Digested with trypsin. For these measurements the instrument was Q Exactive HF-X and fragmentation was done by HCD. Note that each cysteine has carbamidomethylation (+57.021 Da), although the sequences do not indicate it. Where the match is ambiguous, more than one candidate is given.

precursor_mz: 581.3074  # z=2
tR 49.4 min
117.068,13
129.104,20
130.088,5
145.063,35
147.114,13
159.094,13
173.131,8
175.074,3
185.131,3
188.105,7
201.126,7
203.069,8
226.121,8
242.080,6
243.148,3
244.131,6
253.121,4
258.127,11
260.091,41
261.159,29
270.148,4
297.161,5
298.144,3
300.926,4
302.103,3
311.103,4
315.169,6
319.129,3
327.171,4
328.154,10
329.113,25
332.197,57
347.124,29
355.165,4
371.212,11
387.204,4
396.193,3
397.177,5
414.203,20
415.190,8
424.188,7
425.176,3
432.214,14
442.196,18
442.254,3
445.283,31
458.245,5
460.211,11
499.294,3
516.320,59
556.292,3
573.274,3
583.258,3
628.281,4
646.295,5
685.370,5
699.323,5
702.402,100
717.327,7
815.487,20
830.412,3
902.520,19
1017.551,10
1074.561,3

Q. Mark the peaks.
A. 117.068 a2, 129.104 y1-H2O, 130.088 y1-NH3, 145.063 b2, 147.114 y1, 159.094 imm(W), 173.131 SL-CO internal, 175.074 DS-CO internal, 185.131 AI internal, 201.126 SL internal, 203.069 DS internal, 242.080 b3-H2O, 243.148 y2-H2O, 244.131 y2-NH3, 258.127 WA internal, 260.091 b3, 261.159 y2, 315.169 y3-NH3, 319.129 a4, 329.113 b4-H2O, 332.197 y3, 347.124 b4, 371.212 LWA internal, 387.204 SLW internal, 432.214 a5, 442.196 b5-H2O, 442.254 WAIA internal, 445.283 y4, 458.245 SLWA internal, 460.211 b5, 499.294 y5-NH3, 516.320 y5, 628.281 b6-H2O, 646.295 b6, 685.370 y6-NH3, 699.323 b7-H2O, 702.402 y6, 717.327 b7, 815.487 y7, 830.412 b8, 902.520 y8, 1017.551 y9, 1074.561 y10

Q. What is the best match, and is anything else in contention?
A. SGDSLWAIANK, 99%

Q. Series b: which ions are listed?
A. b2, b3, b4, b5, b6, b7 and b8.

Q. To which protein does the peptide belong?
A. Peptidoglycan hydrolase (MX635_13425, A0AAW8RCK6, Carnobacterium divergens), residues 506 to 516; the same sequence is also encoded elsewhere (other genes: 2).

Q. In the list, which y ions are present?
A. y1, y2, y3, y4, y5, y6, y7, y8, y9 and y10.